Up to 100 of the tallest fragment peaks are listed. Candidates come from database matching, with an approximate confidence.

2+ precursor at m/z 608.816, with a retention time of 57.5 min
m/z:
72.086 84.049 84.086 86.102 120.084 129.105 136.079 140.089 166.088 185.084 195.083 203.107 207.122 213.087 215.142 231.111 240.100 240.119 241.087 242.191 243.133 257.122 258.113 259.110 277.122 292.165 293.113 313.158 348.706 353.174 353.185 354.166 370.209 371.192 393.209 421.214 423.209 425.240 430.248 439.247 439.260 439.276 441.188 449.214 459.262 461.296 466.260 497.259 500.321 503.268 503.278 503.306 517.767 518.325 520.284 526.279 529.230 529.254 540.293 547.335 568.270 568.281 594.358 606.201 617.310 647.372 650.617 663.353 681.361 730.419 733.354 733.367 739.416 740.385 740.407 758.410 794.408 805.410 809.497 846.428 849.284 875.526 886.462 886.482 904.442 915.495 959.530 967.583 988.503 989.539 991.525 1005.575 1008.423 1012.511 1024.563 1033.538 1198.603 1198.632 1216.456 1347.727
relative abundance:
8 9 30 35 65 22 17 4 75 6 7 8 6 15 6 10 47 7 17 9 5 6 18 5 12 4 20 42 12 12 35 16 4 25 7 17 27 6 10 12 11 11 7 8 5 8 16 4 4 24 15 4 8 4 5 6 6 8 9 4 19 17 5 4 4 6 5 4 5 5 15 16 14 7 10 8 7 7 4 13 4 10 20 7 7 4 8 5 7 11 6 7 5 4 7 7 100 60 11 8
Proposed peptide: QELIKYEFF (0.99)
PTMs: none | Bond coverage: 5 of 8 | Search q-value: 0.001 | From protein: F-box only protein 38 (FBXO38, Q6PIJ6) | Organism: Homo sapiens | Stretches of unproven order: Q1-E2, K5-E7
Ion assignments:
120.084  imm F
136.079  imm Y
166.088  y1+
240.100  b2-H2O+
241.087  b2-NH3+
258.113  b2+
313.158  y2+
353.185  b3-H2O+
354.166  b3-NH3+
371.192  b3+
421.214  int(KYE)
466.260  b4-H2O+
517.767  b8-NH3++
526.279  b8++
568.281  int(KYEF)
594.358  b5-H2O+
733.354  y5+
758.410  b6-NH3+
846.428  y6+
886.462  b7-H2O+
959.530  y7+
1033.538  b8-H2O+

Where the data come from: Origin (species): Homo sapiens. The sample: strain: LCL 721.220; material: B-lymphoblast cell line; genotype: HLA-B*44:05 with tapasin; extract: MHC class I immunoaffinity purified peptides, acid eluted; fraction: 2. No protease digestion was performed before the peptides were measured. Acquired on TripleTOF 5600.